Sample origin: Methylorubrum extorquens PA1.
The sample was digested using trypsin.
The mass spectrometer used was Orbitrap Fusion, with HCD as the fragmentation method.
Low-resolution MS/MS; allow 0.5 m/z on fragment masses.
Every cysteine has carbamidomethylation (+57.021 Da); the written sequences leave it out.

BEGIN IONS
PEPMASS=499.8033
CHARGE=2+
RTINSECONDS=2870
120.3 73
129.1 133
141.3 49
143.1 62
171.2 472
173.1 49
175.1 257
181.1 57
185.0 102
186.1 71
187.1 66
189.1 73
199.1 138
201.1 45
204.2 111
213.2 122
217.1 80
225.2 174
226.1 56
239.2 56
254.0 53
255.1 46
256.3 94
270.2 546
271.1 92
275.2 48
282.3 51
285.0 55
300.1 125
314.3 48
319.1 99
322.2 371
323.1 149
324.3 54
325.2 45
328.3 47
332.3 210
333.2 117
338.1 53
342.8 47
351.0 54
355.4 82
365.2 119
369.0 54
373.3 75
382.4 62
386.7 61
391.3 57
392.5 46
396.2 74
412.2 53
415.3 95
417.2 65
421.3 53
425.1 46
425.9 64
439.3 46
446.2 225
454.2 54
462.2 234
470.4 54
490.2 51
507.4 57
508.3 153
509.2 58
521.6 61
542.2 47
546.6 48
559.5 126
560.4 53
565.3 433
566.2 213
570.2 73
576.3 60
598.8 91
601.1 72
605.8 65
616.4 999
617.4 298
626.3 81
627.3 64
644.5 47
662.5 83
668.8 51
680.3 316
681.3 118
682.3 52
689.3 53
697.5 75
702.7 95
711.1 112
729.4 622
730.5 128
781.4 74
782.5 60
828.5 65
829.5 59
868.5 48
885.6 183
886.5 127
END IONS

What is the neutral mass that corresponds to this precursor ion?
Applying (m/z − 1.00728) × 2 yields 997.592 Da.

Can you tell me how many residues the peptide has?
It has 11 residues.

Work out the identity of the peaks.
204.2 y2 +GK, 275.2 y3 +A, 332.3 y4 +G, 446.2 y5 +N, 559.5 y6 +I, 616.4 y7 +G, 729.4 y8 +L, 828.5 y9 +V, 885.6 y10 +G, 171.2 b2 +IG, 270.2 b3 +V, 129.1 y1-H2O, 314.3 y4-H2O, 143.1 a2, 355.4 a4, 365.2 b4-H2O or y8 2+, 560.4 y6 13C, 617.4 y7 13C, 730.5 y8 13C, 886.5 y10 13C

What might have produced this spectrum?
{"IGVLGINGAGK": "99%"}

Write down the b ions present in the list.
b2 and b3.

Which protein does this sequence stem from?
Energy-dependent translational throttle protein EttA (ettA, A0A1S1P0Y7), residues 36 to 46.

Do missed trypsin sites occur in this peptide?
No site was missed.

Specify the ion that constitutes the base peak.
The peak at m/z 616.4 is assigned to y7, which represents the last 7 residues (GINGAGK), charge 1+.